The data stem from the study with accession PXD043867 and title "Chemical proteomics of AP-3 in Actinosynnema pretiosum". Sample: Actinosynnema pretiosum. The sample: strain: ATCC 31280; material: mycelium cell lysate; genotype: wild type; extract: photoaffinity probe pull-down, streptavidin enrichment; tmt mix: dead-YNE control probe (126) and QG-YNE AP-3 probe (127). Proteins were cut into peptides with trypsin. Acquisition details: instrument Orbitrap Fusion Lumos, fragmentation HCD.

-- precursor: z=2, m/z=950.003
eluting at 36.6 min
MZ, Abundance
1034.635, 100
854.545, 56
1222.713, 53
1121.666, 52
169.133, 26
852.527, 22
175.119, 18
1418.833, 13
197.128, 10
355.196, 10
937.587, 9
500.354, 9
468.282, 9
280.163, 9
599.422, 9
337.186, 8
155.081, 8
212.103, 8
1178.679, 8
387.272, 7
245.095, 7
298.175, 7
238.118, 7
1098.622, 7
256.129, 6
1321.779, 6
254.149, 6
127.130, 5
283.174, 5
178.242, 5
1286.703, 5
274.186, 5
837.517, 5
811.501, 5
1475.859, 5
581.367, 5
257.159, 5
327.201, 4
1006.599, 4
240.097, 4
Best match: GASSGGPVTSPM(+15.99)PGTVLLVR [fairly confident, 90%]
Elemental formula: C81H139N23O27S
Monoisotopic mass: 1897.9931 Da
Intensity explained: 78%
Cleavages seen: 8 of 19
Source protein: Biotin-dependent 3-methylcrotonyl-coenzyme A carboxylase alpha1 subunit (KCV87_24745, A0AA45L3R0)
Species: Actinosynnema pretiosum
Peak labels: y1 at 175.119, y2 at 274.186, y3 at 387.272, y4 at 500.354, y5 at 599.422, y8 at 854.545, y10 at 1098.622, y12 at 1286.703, y2-NH3 at 257.159, y8-NH3 at 837.517, y9-CH4SO at 937.587, y10-CH4SO at 1034.635, y11-CH4SO at 1121.666, y12-CH4SO at 1222.713, y13-CH4SO at 1321.779, y14-CH4SO at 1418.833, y15-CH4SO at 1475.859, int GGP at 212.103, int PGT-H2O at 238.118, int GPV at 254.149, int PGT at 256.129, int PVT-H2O at 280.163, int PVT at 298.175, int GPVT at 355.196, int PGTVL at 468.282, int PGTVLL at 581.367